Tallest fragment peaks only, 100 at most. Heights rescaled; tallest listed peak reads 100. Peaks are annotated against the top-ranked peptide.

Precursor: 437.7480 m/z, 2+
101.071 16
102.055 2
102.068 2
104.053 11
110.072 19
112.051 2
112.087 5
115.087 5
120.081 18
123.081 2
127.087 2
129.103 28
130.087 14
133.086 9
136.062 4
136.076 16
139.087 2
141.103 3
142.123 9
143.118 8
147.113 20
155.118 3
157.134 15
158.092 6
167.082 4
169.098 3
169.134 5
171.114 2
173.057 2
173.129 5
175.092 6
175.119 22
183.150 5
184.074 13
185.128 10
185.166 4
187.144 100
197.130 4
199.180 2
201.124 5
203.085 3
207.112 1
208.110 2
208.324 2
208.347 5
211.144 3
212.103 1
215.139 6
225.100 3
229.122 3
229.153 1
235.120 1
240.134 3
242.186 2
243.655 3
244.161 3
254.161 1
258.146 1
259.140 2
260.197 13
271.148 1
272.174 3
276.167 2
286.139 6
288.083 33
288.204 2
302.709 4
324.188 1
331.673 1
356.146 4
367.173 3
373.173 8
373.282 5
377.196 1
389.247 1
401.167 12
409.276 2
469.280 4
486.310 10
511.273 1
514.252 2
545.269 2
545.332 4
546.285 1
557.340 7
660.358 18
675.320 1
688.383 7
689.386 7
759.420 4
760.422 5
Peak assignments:
147.113	y1 +K
260.197	y2 +L
373.282	y3 +L
545.332	y5 +GD
660.358	y6 +D
215.139	b2 +TI
129.103	y1-H2O
130.087	y1-NH3
242.186	y2-H2O
197.130	b2-H2O
187.144	a2
286.139	internal IDG
288.083	internal DGD
401.167	internal IDGD
Top hit: TIDGDLLK (99%)
Modified residues: none
Monoisotopic mass: 873.4807 Da
Precursor mass error: +0.8 ppm
Matched intensity: 42%
Protein match: Fatty acid synthase subunit beta (cel-2, V5IMJ4)
Order taken from the database: T1-I2, G4-D5

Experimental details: The sample material stems from Neurospora crassa. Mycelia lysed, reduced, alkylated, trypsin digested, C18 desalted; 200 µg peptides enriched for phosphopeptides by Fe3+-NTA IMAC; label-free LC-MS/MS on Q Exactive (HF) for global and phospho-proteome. The sample: strain: FGSC 2489; genotype: wild type; medium: Vogel's salts, pre-grown on 2% sucrose; treatment: glucomannodextrins; dose: 2 mM; time: 2 minute; extract: IMAC phosphopeptide enrichment. The sample was digested using trypsin.